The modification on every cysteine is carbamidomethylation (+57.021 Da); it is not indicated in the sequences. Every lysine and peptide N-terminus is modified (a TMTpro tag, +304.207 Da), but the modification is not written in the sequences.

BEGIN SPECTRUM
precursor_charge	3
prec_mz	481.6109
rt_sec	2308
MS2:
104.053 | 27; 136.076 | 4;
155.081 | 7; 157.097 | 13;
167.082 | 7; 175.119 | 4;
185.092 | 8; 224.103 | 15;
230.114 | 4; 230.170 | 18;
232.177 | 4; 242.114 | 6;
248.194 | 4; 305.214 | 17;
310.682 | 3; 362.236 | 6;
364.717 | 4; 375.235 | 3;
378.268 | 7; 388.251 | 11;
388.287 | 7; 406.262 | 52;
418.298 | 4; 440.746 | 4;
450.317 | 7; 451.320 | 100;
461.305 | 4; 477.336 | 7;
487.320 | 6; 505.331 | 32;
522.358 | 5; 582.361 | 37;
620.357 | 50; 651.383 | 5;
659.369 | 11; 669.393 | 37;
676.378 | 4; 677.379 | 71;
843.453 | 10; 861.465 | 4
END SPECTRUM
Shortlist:
  TVDGPSMK 0.99
Theoretical neutral mass: 1441.8096 Da; Error: +0.9 ppm; Explained intensity: 84%; Backbone bonds with an ion: 7 of 7; Measured neutral mass: 1441.811 Da; Order not fixed by the main ion series: none
Peak annotations: y1 +K at 451.32, y2 +M at 582.36, y3 +S at 669.39, b1 +T at 406.26, b2 +V at 505.33, b3 +D at 620.36, b4 +G at 677.38, b6 +PS at 861.47, y3-H2O at 651.38, b2-H2O at 487.32, b4-H2O at 659.37, b6-H2O at 843.45, a1 at 378.27, a2 at 477.34, int. GP at 155.08, int. PS-CO at 157.10, int. PS-H2O at 167.08, int. PS at 185.09, int. GPS-H2O at 224.10, int. GPS at 242.11, imm. M at 104.05, whole tag at 305.21

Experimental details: Sample source (organism): Arabidopsis thaliana. Conditions of this sample: material: seedlings; medium: MS solid medium. The peptides come from proteins digested with trypsin. The measurements used Q Exactive HF as the mass spectrometer and HCD for fragmentation.